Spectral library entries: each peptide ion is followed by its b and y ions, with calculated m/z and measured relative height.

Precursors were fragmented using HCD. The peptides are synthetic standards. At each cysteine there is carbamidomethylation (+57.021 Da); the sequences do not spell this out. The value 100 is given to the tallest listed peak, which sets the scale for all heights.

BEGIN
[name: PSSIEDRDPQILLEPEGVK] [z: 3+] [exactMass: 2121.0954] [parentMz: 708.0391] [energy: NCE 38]
Mass,height,Annotation
147.113,25,y1
185.092,26,b2
246.181,7,y2
272.124,14,b3
303.203,39,y3
385.208,2,b4
386.216,1,y7++
393.193,1,b7++
432.245,7,y4
450.707,7,b8++
514.251,2,b5
529.298,100,y5
563.262,23,b10++
619.804,8,b11++
629.278,3,b6
658.341,15,y6
676.346,2,b12++
747.420,4,y13++
771.425,16,y7
804.933,3,y14++
869.455,4,y15++
884.509,14,y8
900.406,11,b8
925.997,2,y16++
969.513,6,y17++
1013.029,9,y18++
1125.517,11,b10
1222.704,4,y11
1238.601,3,b11
1351.685,2,b12
1593.812,1,b14
END

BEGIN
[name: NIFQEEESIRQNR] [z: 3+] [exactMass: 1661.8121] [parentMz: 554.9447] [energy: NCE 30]
Mass,height,Annotation
175.119,4,y1
228.134,8,b2
375.203,2,b3
387.222,2,y6++
451.744,2,y7++
503.261,2,b4
516.265,5,y8++
580.786,11,y9++
644.816,22,y10++
718.350,100,y11++
774.892,2,y12++
END

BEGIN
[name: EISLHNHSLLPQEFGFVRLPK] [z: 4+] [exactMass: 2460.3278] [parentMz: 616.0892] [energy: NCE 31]
Mass,height,Annotation
147.113,4,y1
243.134,7,b2
244.166,13,y2
306.713,1,y5++
330.166,1,b3
357.250,2,y3
380.247,3,y6++
408.758,6,y7++
416.209,3,b7++
439.915,25,y11+++
459.725,8,b8++
477.610,2,y12+++
482.292,16,y8++
513.351,6,y4
516.267,9,b9++
546.814,5,y9++
572.809,8,b10++
580.309,1,b5
610.843,5,y10++
612.419,7,y5
617.313,2,b16+++
621.336,4,b11++
628.016,4,y16+++
659.369,100,y11++
673.702,13,y17+++
685.365,5,b12++
694.352,2,b6
702.369,4,b18+++
711.397,4,y18+++
715.911,15,y12++
740.408,36,y19+++
749.886,4,b13++
759.488,8,y6
772.453,8,y13++
778.102,2,y20+++
815.969,8,y14++
816.509,31,y7
831.411,1,b7
884.499,3,y15++
918.443,1,b8
941.520,2,y16++
963.577,13,y8
1031.527,1,b9
1092.620,9,y9
1144.611,5,b10
1220.679,2,y10
1317.731,3,y11
END

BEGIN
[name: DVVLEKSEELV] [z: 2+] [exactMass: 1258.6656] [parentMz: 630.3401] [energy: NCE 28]
Mass,height,Annotation
118.086,44,y1
215.103,100,b2
231.170,37,y2
314.171,66,b3
360.213,2,y3
427.255,16,b4
515.259,9,b9++
523.292,7,y9++
556.298,15,b5
684.393,4,b6
704.383,22,y6
771.425,4,b7
833.425,49,y7
900.467,15,b8
946.509,77,y8
1029.510,94,b9
1045.578,41,y9
1142.594,12,b10
END

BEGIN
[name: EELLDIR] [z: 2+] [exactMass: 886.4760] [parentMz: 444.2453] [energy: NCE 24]
Mass,height,Annotation
175.119,15,y1
258.661,3,y4++
259.092,20,b2
288.203,70,y2
315.203,20,y5++
372.177,3,b3
379.724,1,y6++
403.230,100,y3
485.261,1,b4
516.314,77,y4
600.288,1,b5
629.398,60,y5
758.441,3,y6
END

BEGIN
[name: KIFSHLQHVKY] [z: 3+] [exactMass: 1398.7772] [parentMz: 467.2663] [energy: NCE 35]
Mass,height,Annotation
182.081,82,y1
242.186,8,b2
273.655,4,y4++
307.176,10,b5++
310.176,100,y2
337.685,2,y5++
363.719,4,b6++
389.255,3,b3
394.227,5,y6++
409.245,14,y3
427.748,4,b7++
462.756,26,y7++
496.277,27,b8++
506.272,25,y8++
545.811,23,b9++
546.303,34,y4
579.806,47,y9++
609.859,2,b10++
636.348,23,y10++
674.362,14,y5
787.446,14,y6
854.488,9,b7
924.505,4,y7
991.547,6,b8
1011.537,8,y8
1090.616,2,b9
1158.605,2,y9
END

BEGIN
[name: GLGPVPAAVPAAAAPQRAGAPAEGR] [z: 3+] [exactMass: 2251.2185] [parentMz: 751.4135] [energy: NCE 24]
Mass,height,Annotation
171.113,1,b2
175.119,1,y1
228.134,2,b3
232.140,2,y2
325.187,3,b4
424.255,35,b5
521.308,1,b6
529.273,1,y5
555.294,1,y11++
590.813,1,y12++
592.345,4,b7
626.331,1,y13++
661.850,1,y14++
663.382,2,b8
697.368,1,y15++
728.369,1,y8
745.895,30,y16++
762.451,3,b9
795.429,6,y17++
830.948,8,y18++
866.466,4,y19++
914.992,100,y20++
964.527,2,y21++
1013.053,1,y22++
1041.564,2,y23++
END